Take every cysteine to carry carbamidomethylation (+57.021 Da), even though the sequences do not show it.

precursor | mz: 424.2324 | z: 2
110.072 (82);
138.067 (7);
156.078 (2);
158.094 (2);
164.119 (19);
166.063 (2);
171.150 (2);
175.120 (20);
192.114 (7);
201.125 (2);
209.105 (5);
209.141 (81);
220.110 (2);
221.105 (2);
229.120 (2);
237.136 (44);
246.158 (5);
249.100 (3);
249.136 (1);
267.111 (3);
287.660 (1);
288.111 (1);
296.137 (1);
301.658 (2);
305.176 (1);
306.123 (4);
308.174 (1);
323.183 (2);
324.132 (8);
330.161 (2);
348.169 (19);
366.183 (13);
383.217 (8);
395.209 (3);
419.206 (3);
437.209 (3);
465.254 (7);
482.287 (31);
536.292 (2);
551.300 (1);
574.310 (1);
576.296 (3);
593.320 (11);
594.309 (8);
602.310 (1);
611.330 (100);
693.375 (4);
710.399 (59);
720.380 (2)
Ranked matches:
1) HVEVHAR	high, 99%
Modifications: none | Formula: C36H58N14O10 | Calculated mass: 846.4460 Da | Precursor error: +5.0 ppm | Backbone bonds with an ion: 6 of 6 | Source protein: Heat shock protein beta-6 (HSPB6, O14558) | Precursor neutral mass: 846.450 Da
Interpreted peaks: immonium H 110.07 | y1-NH3 158.09 | y1 175.12 | internal VE-CO 201.13 | internal HA 209.11 | a2 209.14 | internal VE 229.12 | b2 237.14 | y2 246.16 | b5++ 301.66 | internal VHA 308.17 | b3-H2O 348.17 | b3 366.18 | y3 383.22 | y4 482.29 | a5 574.31 | y5-H2O 593.32 | y5-NH3 594.31 | b5 602.31 | y5 611.33 | y6-NH3 693.38 | y6 710.40

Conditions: The sample analysed here came from Homo sapiens. Fragment ions were generated by HCD.